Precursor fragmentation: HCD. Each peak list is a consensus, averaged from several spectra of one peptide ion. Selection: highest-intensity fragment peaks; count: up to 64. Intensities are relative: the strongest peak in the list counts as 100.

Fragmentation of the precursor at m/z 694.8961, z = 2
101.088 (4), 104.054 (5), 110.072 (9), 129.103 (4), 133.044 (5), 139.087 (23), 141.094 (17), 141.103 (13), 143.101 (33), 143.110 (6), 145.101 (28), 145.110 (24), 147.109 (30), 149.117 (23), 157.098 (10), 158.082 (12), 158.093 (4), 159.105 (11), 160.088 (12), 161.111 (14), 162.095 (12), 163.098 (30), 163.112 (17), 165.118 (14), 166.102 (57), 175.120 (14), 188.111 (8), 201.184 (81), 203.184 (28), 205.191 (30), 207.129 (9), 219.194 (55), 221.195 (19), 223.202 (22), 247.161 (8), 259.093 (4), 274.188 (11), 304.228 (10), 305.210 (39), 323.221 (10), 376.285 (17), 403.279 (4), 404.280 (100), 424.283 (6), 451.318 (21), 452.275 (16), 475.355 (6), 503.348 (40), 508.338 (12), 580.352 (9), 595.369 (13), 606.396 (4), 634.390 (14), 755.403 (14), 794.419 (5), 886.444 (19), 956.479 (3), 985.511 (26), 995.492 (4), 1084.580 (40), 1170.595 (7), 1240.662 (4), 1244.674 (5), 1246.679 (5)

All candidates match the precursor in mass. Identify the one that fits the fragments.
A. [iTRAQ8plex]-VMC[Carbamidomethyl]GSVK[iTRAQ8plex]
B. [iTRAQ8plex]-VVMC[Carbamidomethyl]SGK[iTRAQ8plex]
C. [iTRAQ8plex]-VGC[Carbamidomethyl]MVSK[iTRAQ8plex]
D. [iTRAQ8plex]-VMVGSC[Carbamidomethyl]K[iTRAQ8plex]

B. Matched b and y ions by option: 3 for A, 10 for B, 3 for C and 5 for D.

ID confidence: confident, 99%
Peak identities:
451.318  y1
508.338  y2
595.369  y3
755.403  y4
886.444  y5
985.511  y6
404.280  b1
503.348  b2
634.390  b3
794.419  b4
376.285  a1
475.355  a2
606.396  a3
104.054  immonium M
133.044  immonium C(cam)
305.210  cleaved tag